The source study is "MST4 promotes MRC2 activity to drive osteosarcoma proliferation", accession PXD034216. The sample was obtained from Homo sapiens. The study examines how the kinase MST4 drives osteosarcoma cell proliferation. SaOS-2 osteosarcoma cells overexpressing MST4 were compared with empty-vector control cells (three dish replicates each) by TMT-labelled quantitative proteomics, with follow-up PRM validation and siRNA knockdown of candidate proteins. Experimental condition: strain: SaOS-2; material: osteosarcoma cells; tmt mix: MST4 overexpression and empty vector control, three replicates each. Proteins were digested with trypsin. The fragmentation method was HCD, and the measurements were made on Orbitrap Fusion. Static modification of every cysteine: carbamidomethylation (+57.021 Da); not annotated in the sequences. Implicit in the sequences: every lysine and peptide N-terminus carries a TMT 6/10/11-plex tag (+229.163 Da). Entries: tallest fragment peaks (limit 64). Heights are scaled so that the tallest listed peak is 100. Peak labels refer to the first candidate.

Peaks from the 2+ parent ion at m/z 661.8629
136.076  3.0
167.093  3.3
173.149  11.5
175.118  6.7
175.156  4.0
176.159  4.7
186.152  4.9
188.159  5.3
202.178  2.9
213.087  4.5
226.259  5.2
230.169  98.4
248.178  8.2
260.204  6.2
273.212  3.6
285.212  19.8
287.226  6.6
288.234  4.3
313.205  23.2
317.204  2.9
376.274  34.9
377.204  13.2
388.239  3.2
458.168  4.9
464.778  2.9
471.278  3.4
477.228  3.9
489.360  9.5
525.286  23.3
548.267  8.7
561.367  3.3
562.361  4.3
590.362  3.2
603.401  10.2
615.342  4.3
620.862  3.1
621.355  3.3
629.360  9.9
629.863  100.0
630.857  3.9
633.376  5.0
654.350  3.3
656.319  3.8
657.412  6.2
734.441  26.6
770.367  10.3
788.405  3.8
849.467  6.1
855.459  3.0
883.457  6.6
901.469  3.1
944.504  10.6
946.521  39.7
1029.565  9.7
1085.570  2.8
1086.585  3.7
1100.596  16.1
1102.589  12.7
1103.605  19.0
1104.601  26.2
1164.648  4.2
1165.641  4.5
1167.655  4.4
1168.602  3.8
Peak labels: 376.27 = y1 +K, 489.36 = y2 +I, 603.40 = y3 +N, 734.44 = y4 +M, 849.47 = y5 +D, 946.52 = y6 +P, 377.20 = b1 +M(+15.99), 525.29 = b3-CH4SO, 770.37 = b5-CH4SO, 883.46 = b6-CH4SO, 629.86 = precursor-CH4SO++, 230.17 = tag ion
Best match: M(+15.99)PDMNIK - almost certain, 99%
Chemical formula: C51[13C]8H101N11[15N]2O16S2 | Backbone bonds with an ion: 6 of 6 | Source protein: Neuroblast differentiation-associated protein AHNAK (AHNAK, Q09666) | Species: Homo sapiens